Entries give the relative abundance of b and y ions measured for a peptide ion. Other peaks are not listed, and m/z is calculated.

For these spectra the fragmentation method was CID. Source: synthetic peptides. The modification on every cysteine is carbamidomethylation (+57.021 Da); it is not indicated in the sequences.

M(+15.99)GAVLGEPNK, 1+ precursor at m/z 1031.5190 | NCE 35
358.208 : 74 (y3)
375.170 : 7 (b4)
487.251 : 9 (y4)
488.254 : 13 (b5)
544.273 : 72 (y5)
545.275 : 6 (b6)
657.357 : 73 (y6)
674.318 : 100 (b7)
756.425 : 28 (y7)
771.371 : 3 (b8)
827.462 : 18 (y8)
884.484 : 5 (y9)
885.413 : 9 (b9)

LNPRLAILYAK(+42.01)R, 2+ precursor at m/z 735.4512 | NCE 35
228.134 : 3 (b2)
325.187 : 2 (b3)
333.208 : 1 (b6^2)
345.224 : 5 (y2)
389.750 : 3 (b7^2)
403.250 : 1 (y6^2)
416.262 : 13 (y3)
438.769 : 2 (y7^2)
446.292 : 2 (b8^2)
481.288 : 15 (b4)
495.311 : 2 (y8^2)
527.824 : 2 (b9^2)
563.343 : 9 (b10^2)
573.361 : 3 (y9^2)
579.325 : 30 (y4)
594.372 : 6 (b5)
621.888 : 100 (y10^2)
648.395 : 14 (b11^2)
665.409 : 15 (b6)
678.909 : 10 (y11^2)
692.409 : 44 (y5)
778.493 : 22 (b7)
805.493 : 31 (y6)
876.530 : 42 (y7)
891.577 : 34 (b8)
989.614 : 71 (y8)
1054.641 : 31 (b9)
1125.678 : 27 (b10)
1242.768 : 3 (y10)
1295.783 : 51 (b11)

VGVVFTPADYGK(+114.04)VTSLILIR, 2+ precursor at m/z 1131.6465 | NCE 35
355.234 : 1 (b4)
401.287 : 7 (y3)
502.302 : 2 (b5)
514.371 : 7 (y4)
603.350 : 5 (b6)
627.455 : 3 (y5)
714.487 : 9 (y6)
746.430 : 3 (y12^2)
771.440 : 2 (b8)
815.535 : 18 (y7)
830.475 : 34 (y14^2)
880.999 : 24 (y15^2)
886.467 : 7 (b9)
914.603 : 13 (y8)
954.533 : 16 (y16^2)
1004.067 : 11 (y17^2)
1044.591 : 1 (b19^2)
1049.530 : 4 (b10)
1053.602 : 2 (y18^2)
1082.112 : 2 (y19^2)
1106.552 : 2 (b11)
1156.741 : 5 (y9)
1213.763 : 19 (y10)
1348.690 : 4 (b12)
1376.826 : 24 (y11)
1447.758 : 5 (b13)
1491.853 : 9 (y12)
1548.806 : 2 (b14)
1562.890 : 5 (y13)
1635.838 : 1 (b15)
1659.943 : 100 (y14)
1748.922 : 2 (b16)
1760.990 : 17 (y15)
1862.006 : 4 (b17)
1908.059 : 7 (y16)
1975.090 : 2 (b18)

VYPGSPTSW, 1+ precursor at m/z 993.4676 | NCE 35
490.230 : 9 (y4)
577.262 : 2 (y5)
731.336 : 100 (y7)
789.378 : 5 (b8)
894.399 : 2 (y8)

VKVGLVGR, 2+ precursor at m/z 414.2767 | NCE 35
175.119 : 3 (y1)
228.171 : 26 (b2)
232.140 : 3 (y2)
327.239 : 13 (b3)
331.209 : 6 (y3)
364.742 : 25 (y7^2)
384.261 : 3 (b4)
444.293 : 4 (y4)
497.345 : 3 (b5)
501.314 : 41 (y5)
596.413 : 2 (b6)
600.383 : 100 (y6)

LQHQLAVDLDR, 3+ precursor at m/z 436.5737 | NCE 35
175.119 : 4 (y1)
242.150 : 3 (b2)
254.137 : 1 (b4^2)
259.632 : 5 (y4^2)
290.146 : 13 (y2)
309.166 : 29 (y5^2)
310.679 : 10 (b5^2)
344.685 : 5 (y6^2)
346.198 : 45 (b6^2)
379.209 : 4 (b3)
395.732 : 20 (b7^2)
401.227 : 2 (y7^2)
403.230 : 28 (y3)
453.246 : 11 (b8^2)
465.256 : 2 (y8^2)
507.267 : 6 (b4)
509.788 : 2 (b9^2)
518.257 : 100 (y4)
533.786 : 7 (y9^2)
567.301 : 3 (b10^2)
597.815 : 5 (y10^2)
617.325 : 77 (y5)
620.352 : 9 (b5)
688.362 : 17 (y6)
691.389 : 31 (b6)
790.457 : 4 (b7)

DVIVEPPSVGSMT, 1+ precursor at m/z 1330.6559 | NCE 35
678.313 : 3 (y7)
775.365 : 100 (y8)
837.435 : 2 (b8)
904.408 : 9 (y9)
936.504 : 25 (b9)
993.525 : 3 (b10)
1003.477 : 4 (y10)
1080.557 : 4 (b11)
1116.561 : 3 (y11)
1211.598 : 20 (b12)

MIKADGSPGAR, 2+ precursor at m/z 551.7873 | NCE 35
175.119 : 7 (y1)
245.132 : 3 (b2)
272.646 : 6 (y6^2)
303.178 : 2 (y3)
330.159 : 2 (y7^2)
373.227 : 6 (b3)
400.230 : 12 (y4)
400.702 : 6 (b8^2)
429.213 : 1 (b9^2)
429.725 : 100 (y9^2)
444.264 : 17 (b4)
464.731 : 2 (b10^2)
486.267 : 19 (y10^2)
487.262 : 10 (y5)
544.284 : 19 (y6)
559.291 : 7 (b5)
616.312 : 3 (b6)
659.311 : 37 (y7)
703.344 : 5 (b7)
730.348 : 65 (y8)
800.397 : 3 (b8)
857.419 : 1 (b9)
858.443 : 22 (y9)
928.456 : 6 (b10)
971.527 : 1 (y10)

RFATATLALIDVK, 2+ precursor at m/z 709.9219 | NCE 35
246.181 : 18 (y2)
361.208 : 9 (y3)
381.219 : 6 (b7^2)
416.737 : 15 (b8^2)
473.279 : 11 (b9^2)
474.292 : 6 (y4)
476.262 : 1 (b4)
529.821 : 5 (b10^2)
547.299 : 3 (b5)
587.376 : 7 (y5)
636.869 : 1 (b12^2)
648.346 : 6 (b6)
658.413 : 5 (y6)
761.430 : 14 (b7)
771.497 : 2 (y7)
832.468 : 45 (b8)
872.545 : 2 (y8)
943.582 : 1 (y9)
945.552 : 36 (b9)
1058.636 : 27 (b10)
1173.663 : 100 (b11)
1262.735 : 4 (y12)
1272.731 : 26 (b12)

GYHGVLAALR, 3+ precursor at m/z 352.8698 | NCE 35
175.119 : 11 (y1)
180.124 : 11 (y3^2)
215.642 : 35 (y4^2)
257.624 : 4 (b5^2)
272.184 : 32 (y5^2)
288.203 : 40 (y2)
314.166 : 67 (b6^2)
321.719 : 2 (y6^2)
358.151 : 12 (b3)
359.240 : 81 (y3)
385.203 : 25 (b8^2)
415.172 : 28 (b4)
418.759 : 4 (y8^2)
430.277 : 100 (y4)
441.745 : 2 (b9^2)
514.241 : 19 (b5)
543.361 : 5 (y5)
627.325 : 25 (b6)
698.362 : 7 (b7)
699.451 : 2 (y7)

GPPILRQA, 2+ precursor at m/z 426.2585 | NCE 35
155.081 : 25 (b2)
218.114 : 6 (y2)
252.134 : 5 (b3)
317.705 : 14 (b6^2)
349.221 : 48 (y6^2)
365.218 : 14 (b4)
374.215 : 28 (y3)
381.735 : 38 (b7^2)
397.748 : 14 (y7^2)
478.302 : 15 (b5)
487.299 : 25 (y4)
600.383 : 20 (y5)
634.404 : 14 (b6)
697.436 : 100 (y6)
762.462 : 2 (b7)

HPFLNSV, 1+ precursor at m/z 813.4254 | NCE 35
235.119 : 11 (b2)
319.161 : 16 (y3)
382.187 : 3 (b3)
432.245 : 3 (y4)
495.271 : 11 (b4)
579.314 : 99 (y5)
609.314 : 13 (b5)
676.366 : 100 (y6)
696.346 : 37 (b6)